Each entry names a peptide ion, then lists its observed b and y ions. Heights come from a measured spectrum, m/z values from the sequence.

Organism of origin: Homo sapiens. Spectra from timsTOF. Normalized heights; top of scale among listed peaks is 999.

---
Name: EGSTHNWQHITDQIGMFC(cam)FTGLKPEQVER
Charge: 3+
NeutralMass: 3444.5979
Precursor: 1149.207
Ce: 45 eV
data:
  757.384: 511  # y6
  805.903: 636  # y13^2
  812.332: 931  # b7
  824.379: 863  # b14^2
  852.890: 613  # b15^2
  885.479: 783  # y7
  1406.608: 999  # b12

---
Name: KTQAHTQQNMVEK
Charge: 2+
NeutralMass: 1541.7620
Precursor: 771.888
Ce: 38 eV
data:
  429.246: 999  # b4
  506.264: 400  # y4
  620.307: 440  # y5
  748.366: 400  # y6
  795.411: 431  # b7
  977.472: 256  # y8

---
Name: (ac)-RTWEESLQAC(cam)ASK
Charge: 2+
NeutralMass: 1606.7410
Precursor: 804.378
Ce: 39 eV
data:
  486.246: 999  # b3
  664.308: 945  # y6
  744.331: 364  # b5
  777.392: 349  # y7
  864.424: 573  # y8
  993.467: 256  # y9

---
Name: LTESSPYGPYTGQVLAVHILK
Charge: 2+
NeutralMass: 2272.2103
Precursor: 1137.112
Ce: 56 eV
data:
  431.214: 136  # b4
  510.340: 999  # y4
  609.408: 369  # y5
  680.445: 417  # y6
  793.529: 718  # y7
  835.383: 233  # b8
  892.598: 621  # y8
  932.436: 562  # b9
  1020.656: 747  # y9
  1438.842: 504  # y13

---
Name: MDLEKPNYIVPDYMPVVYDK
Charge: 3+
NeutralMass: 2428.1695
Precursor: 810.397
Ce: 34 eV
data:
  247.075: 288  # b2
  360.159: 390  # b3
  425.203: 200  # y3
  489.201: 346  # b4
  496.231: 270  # b8^2
  552.773: 343  # b9^2
  602.308: 171  # b10^2
  613.792: 999  # y10^2
  617.296: 168  # b5
  663.326: 175  # y11^2
  708.347: 241  # b12^2
  720.393: 332  # y6
  828.392: 33  # b7
  851.433: 193  # y7
  855.399: 361  # b14^2
  991.455: 470  # b8
  1014.496: 222  # y8
  1035.516: 197  # y17^2
  1092.058: 215  # y18^2
  1104.539: 449  # b9
  1129.523: 150  # y9
  1203.608: 303  # b10
  1226.576: 292  # y10
  1325.645: 186  # y11

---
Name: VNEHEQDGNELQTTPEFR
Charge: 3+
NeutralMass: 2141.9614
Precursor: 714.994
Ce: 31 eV
data:
  439.722: 611  # y7^2
  496.264: 710  # y8^2
  512.210: 464  # b9^2
  548.283: 590  # y4
  576.731: 999  # b10^2
  609.263: 480  # b5
  633.273: 410  # b11^2
  649.330: 622  # y5
  697.303: 229  # b12^2
  737.321: 251  # b6
  747.826: 431  # b13^2
  750.378: 399  # y6
  852.348: 431  # b7
  878.437: 530  # y7
  909.370: 306  # b8
  991.521: 311  # y8
  1023.413: 235  # b9
  1152.455: 486  # b10
  1265.539: 273  # b11

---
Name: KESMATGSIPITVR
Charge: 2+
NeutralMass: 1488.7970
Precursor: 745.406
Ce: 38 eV
data:
  258.145: 565  # b2
  345.177: 481  # b3
  476.217: 650  # b4
  488.319: 217  # y4
  547.254: 415  # b5
  585.372: 999  # y5
  648.302: 811  # b6
  705.324: 424  # b7
  785.488: 490  # y7
  792.356: 434  # b8
  842.509: 698  # y8
  905.440: 556  # b9
  943.557: 452  # y9
  1014.594: 330  # y10
  1145.635: 113  # y11
  1232.667: 273  # y12
  1361.709: 584  # y13

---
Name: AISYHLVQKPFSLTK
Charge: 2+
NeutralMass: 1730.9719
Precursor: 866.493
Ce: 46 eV
data:
  435.224: 613  # b4
  448.277: 554  # y4
  572.283: 791  # b5
  595.345: 544  # y5
  685.367: 504  # b6
  692.398: 791  # y6
  784.435: 979  # b7
  820.493: 999  # y7
  912.494: 188  # b8
  948.551: 594  # y8
  1040.589: 198  # b9
  1047.620: 356  # y9
  1160.704: 692  # y10
  1297.763: 148  # y11
  1460.826: 386  # y12